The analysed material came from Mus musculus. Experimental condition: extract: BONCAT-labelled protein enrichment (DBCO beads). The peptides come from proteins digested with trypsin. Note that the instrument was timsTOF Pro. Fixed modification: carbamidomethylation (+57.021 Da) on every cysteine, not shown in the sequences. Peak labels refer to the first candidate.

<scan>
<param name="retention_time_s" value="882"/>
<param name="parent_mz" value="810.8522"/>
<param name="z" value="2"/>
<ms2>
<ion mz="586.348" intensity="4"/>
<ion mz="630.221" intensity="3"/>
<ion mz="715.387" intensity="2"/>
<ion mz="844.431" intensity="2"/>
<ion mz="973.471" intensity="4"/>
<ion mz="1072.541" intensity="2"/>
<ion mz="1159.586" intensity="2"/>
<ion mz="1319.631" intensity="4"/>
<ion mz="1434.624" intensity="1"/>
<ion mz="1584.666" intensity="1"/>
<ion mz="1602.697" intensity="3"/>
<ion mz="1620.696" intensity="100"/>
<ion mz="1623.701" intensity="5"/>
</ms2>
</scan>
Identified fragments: 1620.70 (p); 973.47 (y7); 586.35 (y4); 630.22 (b6-H2O); 1159.59 (y9); 715.39 (y5); 1072.54 (y8); 844.43 (y6); 1434.62 (y11)
Candidate: [+27.9949]-SADCSVEEEPWKR
Confidence: 80%
Close rivals: S[+27.9949]ADCSVEEEPWKR - 5%
The site of the modification is ambiguous.
Protein match: Excitatory amino acid transporter 2 (Slc1a2, P43006); Residues: 558-570; Neutral mass: 1619.690 Da